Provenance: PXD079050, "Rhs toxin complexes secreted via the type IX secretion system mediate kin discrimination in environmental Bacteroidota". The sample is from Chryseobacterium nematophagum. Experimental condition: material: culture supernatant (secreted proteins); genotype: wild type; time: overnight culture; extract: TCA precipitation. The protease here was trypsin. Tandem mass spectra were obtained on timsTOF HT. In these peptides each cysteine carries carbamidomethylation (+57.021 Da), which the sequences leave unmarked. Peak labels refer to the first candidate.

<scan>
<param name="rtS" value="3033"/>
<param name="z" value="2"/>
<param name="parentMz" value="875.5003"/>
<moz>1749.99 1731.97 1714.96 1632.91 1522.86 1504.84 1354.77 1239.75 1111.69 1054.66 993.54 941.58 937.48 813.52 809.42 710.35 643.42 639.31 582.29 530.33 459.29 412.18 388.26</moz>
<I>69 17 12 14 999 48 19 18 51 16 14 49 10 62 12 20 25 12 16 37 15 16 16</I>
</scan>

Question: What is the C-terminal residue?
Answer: Lysine, written K.

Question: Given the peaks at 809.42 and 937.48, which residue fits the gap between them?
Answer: Gap: 128.06 | Match: glutamine (Q) | Residue mass: 128.06

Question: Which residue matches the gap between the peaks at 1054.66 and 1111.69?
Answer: Difference 57.03, in line with glycine (G) (residue mass 57.02).

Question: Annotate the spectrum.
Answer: [(388.26, "y4"), (459.29, "y5 +A"), (530.33, "y6 +A"), (643.42, "y7 +I"), (813.52, "y9 +GL"), (941.58, "y10 +Q"), (1054.66, "y11 +L"), (1111.69, "y12 +G"), (1239.75, "y13 +Q"), (1354.77, "y14 +D"), (1522.86, "y16 +PA"), (639.31, "b6"), (809.42, "b8 +GL"), (937.48, "b9 +Q"), (1504.84, "y16-H2O"), (1632.91, "y17-H2O"), (1749.99, "parent"), (412.18, "int QPAD"), (582.29, "int PADQGL")]

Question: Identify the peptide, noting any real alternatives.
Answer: VQPADQGLQGLIAAGLAK
Probability: 0.99
Competing matches: none found

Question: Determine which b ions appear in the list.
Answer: b6, b8 and b9.

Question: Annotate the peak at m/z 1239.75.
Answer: The m/z 1239.75 peak is y13, meaning the last 13 residues (QGLQGLIAAGLAK), charge 1+.